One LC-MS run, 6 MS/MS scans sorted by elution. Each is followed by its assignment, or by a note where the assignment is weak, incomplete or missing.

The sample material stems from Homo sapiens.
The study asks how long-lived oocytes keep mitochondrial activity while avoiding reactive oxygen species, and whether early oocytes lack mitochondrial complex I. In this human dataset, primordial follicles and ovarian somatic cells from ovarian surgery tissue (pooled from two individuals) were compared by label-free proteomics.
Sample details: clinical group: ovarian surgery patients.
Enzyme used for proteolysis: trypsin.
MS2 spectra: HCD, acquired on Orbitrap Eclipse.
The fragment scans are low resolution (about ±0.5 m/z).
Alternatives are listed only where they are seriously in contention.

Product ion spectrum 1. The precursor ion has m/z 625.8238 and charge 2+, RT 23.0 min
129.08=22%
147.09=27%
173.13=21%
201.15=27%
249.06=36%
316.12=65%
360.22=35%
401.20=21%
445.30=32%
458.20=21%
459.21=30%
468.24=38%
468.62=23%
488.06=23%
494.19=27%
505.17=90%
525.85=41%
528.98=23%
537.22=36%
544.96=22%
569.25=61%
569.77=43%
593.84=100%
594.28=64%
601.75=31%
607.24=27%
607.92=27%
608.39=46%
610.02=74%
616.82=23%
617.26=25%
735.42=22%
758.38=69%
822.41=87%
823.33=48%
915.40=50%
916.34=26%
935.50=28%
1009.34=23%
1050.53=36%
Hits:
* ISDISM(ox)EVGRK (99%)
Mods: oxidation on M6 | Mass error: -0.5 ppm | Bond coverage: 8 of 10 | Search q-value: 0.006 | Species: Homo sapiens
Annotated peaks:
129.08=22% "y1-H2O"
147.09=27% "y1"
173.13=21% "a2"
201.15=27% "b2"
249.06=36% "unknown"
316.12=65% "b3"
360.22=35% "y3"
401.20=21% "a4"
445.30=32% "unknown"
458.20=21% "unknown"
459.21=30% "y4"
468.24=38% "y8²⁺"
468.62=23% "unknown"
488.06=23% "unknown"
494.19=27% "unknown"
505.17=90% "unknown"
525.85=41% "y9²⁺"
528.98=23% "unknown"
537.22=36% "unknown"
544.96=22% "unknown"
569.25=61% "y10²⁺"
569.77=43% "unknown"
593.84=100% "unknown"
594.28=64% "unknown"
601.75=31% "unknown"
607.24=27% "unknown"
607.92=27% "unknown"
608.39=46% "unknown"
610.02=74% "unknown"
616.82=23% "prec-H2O²⁺"
617.26=25% "unknown"
735.42=22% "y6"
758.38=69% "unknown"
822.41=87% "y7"
823.33=48% "y7 13C"
915.40=50% "unknown"
916.34=26% "unknown"
935.50=28% "y8"
1009.34=23% "unknown"
1050.53=36% "y9"

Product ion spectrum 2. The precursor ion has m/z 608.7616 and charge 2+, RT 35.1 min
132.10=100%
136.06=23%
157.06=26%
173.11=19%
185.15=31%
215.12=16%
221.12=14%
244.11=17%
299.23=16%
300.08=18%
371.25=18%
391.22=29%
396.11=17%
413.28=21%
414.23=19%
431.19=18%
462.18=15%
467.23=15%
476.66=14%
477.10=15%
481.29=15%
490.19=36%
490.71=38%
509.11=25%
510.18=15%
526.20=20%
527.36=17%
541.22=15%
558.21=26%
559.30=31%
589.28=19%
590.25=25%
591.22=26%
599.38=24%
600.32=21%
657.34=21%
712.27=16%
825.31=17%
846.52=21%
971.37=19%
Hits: not identified

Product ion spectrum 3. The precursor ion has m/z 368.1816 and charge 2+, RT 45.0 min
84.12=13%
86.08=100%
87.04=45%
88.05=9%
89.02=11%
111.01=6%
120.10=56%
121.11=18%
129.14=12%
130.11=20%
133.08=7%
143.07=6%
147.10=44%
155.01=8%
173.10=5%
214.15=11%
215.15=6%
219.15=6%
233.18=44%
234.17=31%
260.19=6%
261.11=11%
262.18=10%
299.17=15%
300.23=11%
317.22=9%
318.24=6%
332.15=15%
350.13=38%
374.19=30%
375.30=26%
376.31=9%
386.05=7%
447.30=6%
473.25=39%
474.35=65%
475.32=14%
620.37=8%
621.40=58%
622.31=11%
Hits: no peptide assigned

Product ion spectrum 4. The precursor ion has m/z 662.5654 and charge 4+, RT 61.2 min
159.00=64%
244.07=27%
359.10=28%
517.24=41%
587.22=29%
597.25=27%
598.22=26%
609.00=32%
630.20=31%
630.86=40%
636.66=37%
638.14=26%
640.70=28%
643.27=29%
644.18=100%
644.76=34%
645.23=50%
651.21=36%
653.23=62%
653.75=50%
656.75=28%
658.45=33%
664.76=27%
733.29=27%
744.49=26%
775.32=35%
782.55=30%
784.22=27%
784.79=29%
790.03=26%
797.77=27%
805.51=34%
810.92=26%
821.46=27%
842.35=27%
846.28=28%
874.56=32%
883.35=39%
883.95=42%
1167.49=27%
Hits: no reliable match

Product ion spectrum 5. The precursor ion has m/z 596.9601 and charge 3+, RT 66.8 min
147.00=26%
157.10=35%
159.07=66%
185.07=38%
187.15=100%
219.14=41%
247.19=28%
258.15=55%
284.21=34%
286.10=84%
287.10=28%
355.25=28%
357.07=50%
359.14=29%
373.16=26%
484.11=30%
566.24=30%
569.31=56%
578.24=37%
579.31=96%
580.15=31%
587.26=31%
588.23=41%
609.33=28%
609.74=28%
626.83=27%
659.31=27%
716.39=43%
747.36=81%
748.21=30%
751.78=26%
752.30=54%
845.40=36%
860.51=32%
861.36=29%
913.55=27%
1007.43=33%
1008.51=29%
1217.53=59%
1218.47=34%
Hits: no peptide assigned

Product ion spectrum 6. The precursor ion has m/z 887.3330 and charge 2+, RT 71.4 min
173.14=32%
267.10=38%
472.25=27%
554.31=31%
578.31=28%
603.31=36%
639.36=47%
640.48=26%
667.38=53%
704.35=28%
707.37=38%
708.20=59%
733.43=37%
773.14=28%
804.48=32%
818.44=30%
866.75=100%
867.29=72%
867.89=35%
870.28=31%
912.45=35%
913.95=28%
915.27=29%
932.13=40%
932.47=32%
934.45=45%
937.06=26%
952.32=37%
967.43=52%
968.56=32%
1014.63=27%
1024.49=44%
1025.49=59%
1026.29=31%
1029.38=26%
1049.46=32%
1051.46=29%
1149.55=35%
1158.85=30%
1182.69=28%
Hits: no peptide assigned